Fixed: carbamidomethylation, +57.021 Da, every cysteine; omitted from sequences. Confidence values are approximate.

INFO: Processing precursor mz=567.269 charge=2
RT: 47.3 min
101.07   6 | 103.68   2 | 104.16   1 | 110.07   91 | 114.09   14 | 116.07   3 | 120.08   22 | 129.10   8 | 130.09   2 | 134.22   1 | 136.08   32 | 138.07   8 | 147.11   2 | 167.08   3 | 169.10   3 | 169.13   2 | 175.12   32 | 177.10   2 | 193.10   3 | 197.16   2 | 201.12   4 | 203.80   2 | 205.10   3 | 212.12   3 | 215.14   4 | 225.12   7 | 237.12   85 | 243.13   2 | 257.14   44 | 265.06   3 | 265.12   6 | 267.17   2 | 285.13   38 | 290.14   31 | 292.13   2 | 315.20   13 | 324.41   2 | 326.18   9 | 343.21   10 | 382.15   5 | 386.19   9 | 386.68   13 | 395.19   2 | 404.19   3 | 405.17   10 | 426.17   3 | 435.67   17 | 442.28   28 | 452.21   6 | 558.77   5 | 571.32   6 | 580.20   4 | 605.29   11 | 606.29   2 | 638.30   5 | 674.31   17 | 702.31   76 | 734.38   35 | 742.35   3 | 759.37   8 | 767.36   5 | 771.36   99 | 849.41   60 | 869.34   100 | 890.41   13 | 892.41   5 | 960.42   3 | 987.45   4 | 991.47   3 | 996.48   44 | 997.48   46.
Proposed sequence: HFDYEVPAR
Conf.: strong
Chemical formula: C52H72N14O15; Calculated mass: 1132.5302 Da; Bond coverage: 7 of 8; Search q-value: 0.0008; Taxon: Drosophila melanogaster; Stretches of unproven order: P7-A8
Peak labels: 175.12 y1; 343.21 y3; 442.28 y4; 571.32 y5; 734.38 y6; 849.41 y7; 996.48 y8; 285.13 b2; 326.18 y3-NH3; 382.15 b3-H2O; 257.14 a2; 426.17 FDY internal; 110.07 imm. H; 120.08 imm. F; 136.08 imm. Y; 997.48 y8 M+1

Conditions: Sample species: Drosophila melanogaster. Experimental condition: strain: w1118; material: sperm from seminal vesicles; time: 7 days old; medium: cornmeal medium. Digested with trypsin. The instrument in this experiment was Q Exactive.